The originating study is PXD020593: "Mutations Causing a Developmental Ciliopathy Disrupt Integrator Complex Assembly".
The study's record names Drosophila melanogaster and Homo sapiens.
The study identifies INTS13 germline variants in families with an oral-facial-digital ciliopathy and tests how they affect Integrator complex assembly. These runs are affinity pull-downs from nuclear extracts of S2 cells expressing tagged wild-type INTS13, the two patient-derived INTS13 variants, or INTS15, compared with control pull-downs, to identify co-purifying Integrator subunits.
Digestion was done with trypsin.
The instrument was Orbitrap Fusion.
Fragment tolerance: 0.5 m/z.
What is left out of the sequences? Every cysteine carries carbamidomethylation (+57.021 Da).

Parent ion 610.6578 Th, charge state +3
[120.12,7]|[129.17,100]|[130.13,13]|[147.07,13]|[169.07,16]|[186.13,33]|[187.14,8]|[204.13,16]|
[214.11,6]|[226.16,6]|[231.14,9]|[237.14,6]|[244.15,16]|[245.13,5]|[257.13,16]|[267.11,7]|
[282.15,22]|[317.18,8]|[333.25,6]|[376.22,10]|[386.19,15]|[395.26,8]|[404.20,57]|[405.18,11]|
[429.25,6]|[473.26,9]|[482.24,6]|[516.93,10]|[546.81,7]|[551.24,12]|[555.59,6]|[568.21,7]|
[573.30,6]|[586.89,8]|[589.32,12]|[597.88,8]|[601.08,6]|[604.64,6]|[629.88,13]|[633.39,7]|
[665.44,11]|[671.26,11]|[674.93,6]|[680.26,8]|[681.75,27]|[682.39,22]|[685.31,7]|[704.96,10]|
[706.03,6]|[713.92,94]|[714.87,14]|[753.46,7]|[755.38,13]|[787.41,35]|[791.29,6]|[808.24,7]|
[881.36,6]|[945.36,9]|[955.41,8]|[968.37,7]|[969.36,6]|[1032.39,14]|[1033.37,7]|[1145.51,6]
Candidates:
1. AGKFPALLSHQESM(ox)IGK (confidence 99%)
PTMs: oxidation on M14
Formula: C81H132N22O24S
Theoretical neutral mass: 1828.9506 Da
Precursor mass error: +0.6 ppm
Share of listed intensity explained: 52%
Bonds covered: 13 of 16
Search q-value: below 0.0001
Protein: Large ribosomal subunit protein uL1 (RpL10Ab, Q9VTP4)
Location: 131-147
Residues the ladder does not order: A1-K3, S13-M14
Peak identities: F immonium = 120.12, y1 = 147.07, y2-H2O = 186.13, y2 = 204.13, b3 = 257.13, y3 = 317.18, a4 = 376.22, b4-H2O = 386.19, b4 = 404.20, b4 isotope = 405.18, y8 2+ or a5 = 473.26, y9 2+ = 516.93, y5 = 551.24, y10 2+ = 573.30, prec-H2O 3+ = 604.64, y11 2+ = 629.88, y12 2+ = 665.44, b13-H2O 2+ = 674.93, y6 = 680.26, b7 = 685.31, y13-H2O 2+ = 704.96, y13 2+ = 713.92, y14 2+ = 787.41, y7-NH3 = 791.29, y7 = 808.24, y8 = 945.36, y9 = 1032.39, y9 isotope = 1033.37, y10 = 1145.51